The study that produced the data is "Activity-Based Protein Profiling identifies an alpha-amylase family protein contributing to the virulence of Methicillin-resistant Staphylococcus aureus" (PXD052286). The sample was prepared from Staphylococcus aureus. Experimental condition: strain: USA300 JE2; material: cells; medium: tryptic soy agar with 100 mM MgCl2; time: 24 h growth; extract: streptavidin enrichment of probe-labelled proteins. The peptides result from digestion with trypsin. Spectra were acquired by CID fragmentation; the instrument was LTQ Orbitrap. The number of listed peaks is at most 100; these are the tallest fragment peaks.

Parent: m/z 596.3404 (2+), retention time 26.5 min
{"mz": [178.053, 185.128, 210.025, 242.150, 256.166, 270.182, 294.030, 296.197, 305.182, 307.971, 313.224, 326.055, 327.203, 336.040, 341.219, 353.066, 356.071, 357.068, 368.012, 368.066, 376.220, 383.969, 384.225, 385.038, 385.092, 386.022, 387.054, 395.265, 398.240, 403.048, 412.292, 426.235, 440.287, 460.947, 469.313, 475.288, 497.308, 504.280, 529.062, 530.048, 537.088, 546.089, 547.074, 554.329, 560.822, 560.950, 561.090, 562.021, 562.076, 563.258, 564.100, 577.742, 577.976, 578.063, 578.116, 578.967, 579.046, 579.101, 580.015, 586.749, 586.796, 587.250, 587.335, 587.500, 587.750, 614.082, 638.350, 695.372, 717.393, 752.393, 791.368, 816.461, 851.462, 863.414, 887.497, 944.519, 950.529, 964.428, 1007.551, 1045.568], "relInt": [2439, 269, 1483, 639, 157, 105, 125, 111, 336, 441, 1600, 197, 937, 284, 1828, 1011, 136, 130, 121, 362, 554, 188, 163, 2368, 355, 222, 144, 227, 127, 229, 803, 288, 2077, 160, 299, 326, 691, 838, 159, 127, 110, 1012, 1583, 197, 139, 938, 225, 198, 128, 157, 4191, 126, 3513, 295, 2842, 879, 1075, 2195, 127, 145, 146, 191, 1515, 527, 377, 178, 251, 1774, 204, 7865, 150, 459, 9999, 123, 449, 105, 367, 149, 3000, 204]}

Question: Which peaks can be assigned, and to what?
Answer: b2 = 185.128 | b3 = 242.150 | GVV internal = 256.166 | IGV internal = 270.182 | y3 = 305.182 | a4 = 313.224 | b4 = 341.219 | y4 = 376.220 | a5 = 412.292 | y9++ = 426.235 | b5 = 440.287 | a6 = 469.313 | y5 = 475.288 | b6 = 497.308 | y11++ = 504.280 | b7 = 554.329 | y12++ = 560.822 | precursor-H2O++ = 587.335 | y6 = 638.350 | y7 = 695.372 | b8 = 717.393 | y8 = 752.393 | b9 = 816.461 | y9 = 851.462 | b10 = 887.497 | b11 = 944.519 | y10 = 950.529 | y11 = 1007.551 | b12 = 1045.568

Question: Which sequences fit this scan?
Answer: AIGVVGGYVAGTK
Match probability: 0.99

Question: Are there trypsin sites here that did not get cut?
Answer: None present.